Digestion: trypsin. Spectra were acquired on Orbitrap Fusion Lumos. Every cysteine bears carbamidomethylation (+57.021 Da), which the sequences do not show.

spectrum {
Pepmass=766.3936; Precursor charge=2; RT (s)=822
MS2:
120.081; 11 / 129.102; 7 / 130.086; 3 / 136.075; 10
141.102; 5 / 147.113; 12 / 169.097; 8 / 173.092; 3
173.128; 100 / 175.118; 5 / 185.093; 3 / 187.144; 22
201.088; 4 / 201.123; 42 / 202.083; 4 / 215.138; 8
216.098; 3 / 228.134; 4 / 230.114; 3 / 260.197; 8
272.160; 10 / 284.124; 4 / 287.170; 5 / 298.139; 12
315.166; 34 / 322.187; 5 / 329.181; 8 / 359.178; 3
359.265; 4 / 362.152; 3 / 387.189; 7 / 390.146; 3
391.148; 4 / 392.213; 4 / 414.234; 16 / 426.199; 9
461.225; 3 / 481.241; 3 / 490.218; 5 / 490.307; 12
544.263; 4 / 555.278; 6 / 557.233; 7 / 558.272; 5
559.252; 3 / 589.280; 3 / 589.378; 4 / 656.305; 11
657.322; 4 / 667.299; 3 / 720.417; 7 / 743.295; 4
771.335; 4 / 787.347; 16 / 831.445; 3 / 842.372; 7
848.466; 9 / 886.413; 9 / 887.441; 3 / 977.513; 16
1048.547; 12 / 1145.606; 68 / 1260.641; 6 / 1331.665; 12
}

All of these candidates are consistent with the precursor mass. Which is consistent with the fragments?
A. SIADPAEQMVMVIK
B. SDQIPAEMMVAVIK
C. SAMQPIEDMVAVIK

A, which is SIADPAEQMVMVIK. Looking at matched b and y ions, we get 16 for A, 3 for B and 3 for C.

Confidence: confident
Fragment assignments:
173.13  a2
1145.61  y10
201.12  b2
977.51  y8
1048.55  y9
1331.67  y12
298.14  internal PAE
147.11  y1
490.31  y4
656.31  internal PAEQMV
272.16  b3
848.47  y7
426.20  internal PAEQ
260.20  y2
169.10  internal PA
129.10  y1-H2O
720.42  y6
387.19  b4
555.28  b6
1260.64  y11
490.22  internal QMVM
141.10  internal PA-CO
359.27  y3
284.12  internal ADP
589.38  y5
201.09  internal AE
130.09  y1-NH3
831.45  y7-NH3
461.23  internal MVMV
359.18  internal QMV
173.09  internal AE-CO